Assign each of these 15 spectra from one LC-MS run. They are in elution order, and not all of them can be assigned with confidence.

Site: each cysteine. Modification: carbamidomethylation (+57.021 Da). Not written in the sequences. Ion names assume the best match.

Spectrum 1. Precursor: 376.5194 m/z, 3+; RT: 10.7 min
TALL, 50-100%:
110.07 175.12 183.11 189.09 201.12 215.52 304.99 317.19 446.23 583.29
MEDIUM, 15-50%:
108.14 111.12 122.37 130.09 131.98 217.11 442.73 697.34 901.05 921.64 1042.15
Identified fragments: 446.23 is y4 | 175.12 is y1 | 583.29 is y5 | 317.19 is y3 | 201.12 is a2 | 110.07 is Imm-H | 697.34 is y6
First choice: LDTTNHEAAR
Assignment confidence: 99%
Theoretical neutral mass: 1126.5367 Da; Residues the ladder does not order: L1-T4

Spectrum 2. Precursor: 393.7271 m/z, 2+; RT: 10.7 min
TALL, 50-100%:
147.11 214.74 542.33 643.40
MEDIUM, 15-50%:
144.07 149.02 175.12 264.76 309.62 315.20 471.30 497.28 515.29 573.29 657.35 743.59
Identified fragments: 643.40 is y6 | 147.11 is y1 | 542.33 is y5 | 315.20 is y3 | 144.07 is b1 | 471.30 is y4
First choice: [Acetyl]-TTARPAK
Assignment confidence: 99%
Theoretical neutral mass: 785.4396 Da; Residues the ladder does not order: P5-A6

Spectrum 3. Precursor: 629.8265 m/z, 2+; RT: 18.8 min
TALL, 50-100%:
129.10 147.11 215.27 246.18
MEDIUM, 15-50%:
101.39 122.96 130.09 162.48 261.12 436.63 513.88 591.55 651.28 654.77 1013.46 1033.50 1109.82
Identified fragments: 147.11 is y1 | 246.18 is y2 | 129.10 is y1-H2O | 130.09 is y1-NH3 | 1013.46 is b9 | 1033.50 is y9
First choice: KPEQLGMNDVK
Assignment confidence: 90%
Theoretical neutral mass: 1257.6387 Da; Residues the ladder does not order: K1-P2, E3-D9

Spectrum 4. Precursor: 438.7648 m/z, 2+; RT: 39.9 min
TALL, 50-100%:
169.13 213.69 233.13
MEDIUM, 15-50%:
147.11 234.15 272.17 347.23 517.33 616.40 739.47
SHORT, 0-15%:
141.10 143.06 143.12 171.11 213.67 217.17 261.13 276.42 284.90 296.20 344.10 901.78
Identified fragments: 233.13 is a2 | 234.15 is y2 | 517.33 is y5 | 616.40 is y6 | 347.23 is y3 | 147.11 is y1 | 261.13 is b2
First choice: M[Oxidation]LVGLLSK
Assignment confidence: 99%
Theoretical neutral mass: 875.5150 Da; Residues the ladder does not order: M1-L2, G4-L5

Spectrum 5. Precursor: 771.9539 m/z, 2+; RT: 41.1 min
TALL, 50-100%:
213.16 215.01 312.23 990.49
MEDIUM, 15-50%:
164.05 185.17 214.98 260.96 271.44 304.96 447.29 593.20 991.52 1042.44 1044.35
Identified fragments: 213.16 is b2 | 990.49 is y8 | 312.23 is b3 | 185.17 is a2
First choice: LVVIKPYEANQLR
Assignment confidence: 90%
Theoretical neutral mass: 1541.8930 Da; Residues the ladder does not order: L1-V2, I4-K5, P6-R13

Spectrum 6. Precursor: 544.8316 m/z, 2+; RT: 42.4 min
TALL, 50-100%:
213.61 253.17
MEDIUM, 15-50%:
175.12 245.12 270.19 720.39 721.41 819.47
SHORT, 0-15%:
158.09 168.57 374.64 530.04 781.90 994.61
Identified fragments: 253.17 is b2-NH3 | 720.39 is y6 | 175.12 is y1 | 819.47 is y7 | 270.19 is b2 | 245.12 is y2-NH3 | 158.09 is y1-NH3
First choice: LRVPFTLSR
Assignment confidence: 90%
Theoretical neutral mass: 1087.6502 Da; Residues the ladder does not order: L1-R2, P4-S8

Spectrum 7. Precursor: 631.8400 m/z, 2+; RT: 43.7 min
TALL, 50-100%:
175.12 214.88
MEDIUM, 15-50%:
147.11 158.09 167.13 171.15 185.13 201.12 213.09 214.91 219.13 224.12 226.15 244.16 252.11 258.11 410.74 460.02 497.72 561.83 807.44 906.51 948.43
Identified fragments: 175.12 is y1 | 807.44 is y7 | 158.09 is y1-NH3 | 258.11 is b3 | 906.51 is y8
First choice: GAEVVATVPTYR
Assignment confidence: 90%
Theoretical neutral mass: 1261.6667 Da; Residues the ladder does not order: G1-E3, A6-Y11

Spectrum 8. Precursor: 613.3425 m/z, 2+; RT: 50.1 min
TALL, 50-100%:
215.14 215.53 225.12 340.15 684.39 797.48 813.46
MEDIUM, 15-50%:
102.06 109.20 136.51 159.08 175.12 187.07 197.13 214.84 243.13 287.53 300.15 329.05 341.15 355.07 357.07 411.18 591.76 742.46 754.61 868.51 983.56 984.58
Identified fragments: 215.14 is a2 | 684.39 is y6 | 225.12 is b2-H2O | 797.48 is y7 | 340.15 is b3-H2O | 983.56 is y9 | 411.18 is b4-H2O | 300.15 is int LDA | 175.12 is y1 | 868.51 is y8 | 159.08 is int DA-CO | 187.07 is int DA | 243.13 is b2 | 102.06 is a1
First choice: ELDALAPELVR
Assignment confidence: 99%
Theoretical neutral mass: 1224.6714 Da; Residues the ladder does not order: E1-L2, A6-V10

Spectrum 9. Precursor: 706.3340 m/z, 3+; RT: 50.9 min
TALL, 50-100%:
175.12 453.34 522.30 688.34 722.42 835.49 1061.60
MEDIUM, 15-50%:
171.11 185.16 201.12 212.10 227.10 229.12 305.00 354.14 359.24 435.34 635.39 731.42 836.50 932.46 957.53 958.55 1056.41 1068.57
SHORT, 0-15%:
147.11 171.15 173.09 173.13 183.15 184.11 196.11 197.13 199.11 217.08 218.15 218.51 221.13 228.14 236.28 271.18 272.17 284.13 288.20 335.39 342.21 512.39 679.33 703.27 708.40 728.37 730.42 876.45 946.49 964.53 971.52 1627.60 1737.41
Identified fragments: 722.42 is y6 | 175.12 is y1 | 835.49 is y7 | 522.30 is y4 | 1061.60 is y9 | 635.39 is y5 | 1056.41 is b9 | 359.24 is y3 | 354.14 is b3 | 964.53 is y8 | 217.08 is b2 | 271.18 is y2-NH3 | 288.20 is y2 | 342.21 is y3-NH3
First choice: TDHFTHSDDPELSLYALR
Assignment confidence: 99%
Theoretical neutral mass: 2115.9861 Da; Residues the ladder does not order: T1-D2, F4-D9

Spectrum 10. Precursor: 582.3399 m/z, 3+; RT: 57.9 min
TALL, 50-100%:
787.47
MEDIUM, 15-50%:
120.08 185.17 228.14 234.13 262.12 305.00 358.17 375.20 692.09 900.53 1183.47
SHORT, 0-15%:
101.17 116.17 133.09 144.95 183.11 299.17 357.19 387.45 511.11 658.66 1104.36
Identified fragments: 787.47 is y7
First choice: NGGILQYVLRNILKSG
Assignment confidence: 60%
Lower-ranked matches: something else (prob. 40%)

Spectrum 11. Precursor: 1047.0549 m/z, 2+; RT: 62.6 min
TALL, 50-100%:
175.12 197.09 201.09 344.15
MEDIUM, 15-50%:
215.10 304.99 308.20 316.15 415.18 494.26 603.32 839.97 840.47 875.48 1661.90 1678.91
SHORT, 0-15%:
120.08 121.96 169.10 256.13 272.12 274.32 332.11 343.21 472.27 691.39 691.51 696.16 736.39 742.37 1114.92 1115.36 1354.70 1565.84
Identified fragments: 344.15 is b3 | 175.12 is y1 | 197.09 is b2-H2O | 201.09 is int AE | 603.32 is y5 | 415.18 is b4 | 1661.90 is y15-NH3 | 840.47 is y15^2+ iso1 | 494.26 is int PPLGE | 875.48 is y16^2+ | 215.10 is b2 | 316.15 is a3 | 839.97 is y15^2+ | 1678.91 is y15 | 1354.70 is y12-NH3 | 343.21 is y3 | 272.12 is int AEA | 169.10 is int AP
First choice: [Acetyl]-TAEAPPLGELEAIRPYPAR
Assignment confidence: 90%
Theoretical neutral mass: 2092.0953 Da; Residues the ladder does not order: T1-A2, P5-R14, P15-Y16, P17-A18

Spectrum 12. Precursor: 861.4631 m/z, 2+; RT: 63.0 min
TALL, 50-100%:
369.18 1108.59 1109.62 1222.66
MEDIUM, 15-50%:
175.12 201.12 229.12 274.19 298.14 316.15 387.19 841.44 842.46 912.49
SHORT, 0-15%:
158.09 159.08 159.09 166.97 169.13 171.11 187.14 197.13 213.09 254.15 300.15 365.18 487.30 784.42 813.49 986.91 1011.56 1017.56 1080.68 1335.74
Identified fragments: 1108.59 is y12 | 369.18 is b4-H2O | 1222.66 is y13 | 841.44 is y9 | 298.14 is b3-H2O | 912.49 is y10 | 175.12 is y1 | 387.19 is b4 | 201.12 is a2 | 229.12 is b2 | 316.15 is b3 | 169.13 is int PV-CO | 197.13 is int PV | 784.42 is y8 | 171.11 is int VA | 1011.56 is y11 | 487.30 is y5 | 1335.74 is y14 | 158.09 is y1-NH3 | 159.08 is int SA
First choice: DLSAINPVAGPAELAAGR
Assignment confidence: 99%
Theoretical neutral mass: 1720.9108 Da; Residues the ladder does not order: D1-L2, P11-E13, L14-G17

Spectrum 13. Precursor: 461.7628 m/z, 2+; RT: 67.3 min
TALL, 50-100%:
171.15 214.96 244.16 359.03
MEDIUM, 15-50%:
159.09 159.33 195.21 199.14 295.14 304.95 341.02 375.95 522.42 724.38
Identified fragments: 244.16 is y2 | 171.15 is a2 | 159.09 is Imm-W | 724.38 is y5 | 295.14 is int FF | 199.14 is b2
First choice: VVFFWPK
Assignment confidence: 90%
Theoretical neutral mass: 921.5113 Da; Residues the ladder does not order: F3-W5, P6-K7

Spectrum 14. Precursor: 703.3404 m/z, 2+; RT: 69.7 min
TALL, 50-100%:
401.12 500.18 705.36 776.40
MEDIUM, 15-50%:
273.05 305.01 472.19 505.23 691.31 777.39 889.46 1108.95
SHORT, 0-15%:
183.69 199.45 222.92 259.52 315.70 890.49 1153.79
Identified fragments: 401.12 is b3-NH3 | 776.40 is y7 | 500.18 is b4-NH3 | 705.36 is y6 | 889.46 is y8 | 505.23 is y4
First choice: CEQVLASIDTNR
Assignment confidence: 90%
Theoretical neutral mass: 1404.6667 Da; Residues the ladder does not order: C1-V4, S7-I8, D9-R12

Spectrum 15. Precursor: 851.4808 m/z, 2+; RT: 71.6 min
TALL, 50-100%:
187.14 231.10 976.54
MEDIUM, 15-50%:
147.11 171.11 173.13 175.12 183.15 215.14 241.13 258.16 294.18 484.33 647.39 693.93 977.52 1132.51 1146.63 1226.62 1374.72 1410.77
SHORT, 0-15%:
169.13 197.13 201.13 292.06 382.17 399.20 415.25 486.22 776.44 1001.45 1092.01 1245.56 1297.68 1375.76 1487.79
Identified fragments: 187.14 is a2 | 976.54 is y8 | 175.12 is y1 | 215.14 is b2 | 1374.72 is y13 | 647.39 is y5 | 484.33 is y4 | 1146.63 is y10 | 171.11 is int LG | 1487.79 is y14 | 197.13 is b2-H2O | 1297.68 is b13-H2O | 776.44 is y6
First choice: TILGGNGISLEYPVIR
Assignment confidence: 99%
Theoretical neutral mass: 1700.9461 Da; Residues the ladder does not order: T1-I2, G4-N6, G7-I8, S9-L10, P13-I15

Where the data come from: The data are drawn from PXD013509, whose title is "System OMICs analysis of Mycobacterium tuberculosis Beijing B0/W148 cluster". The sample comes from Mycobacterium tuberculosis. Sample details: material: cells; medium: Middlebrook 7H9 with OADC; extract: whole-cell lysate, in-gel trypsin digest. Cleaved with trypsin. Mass spectrometer: Q Exactive.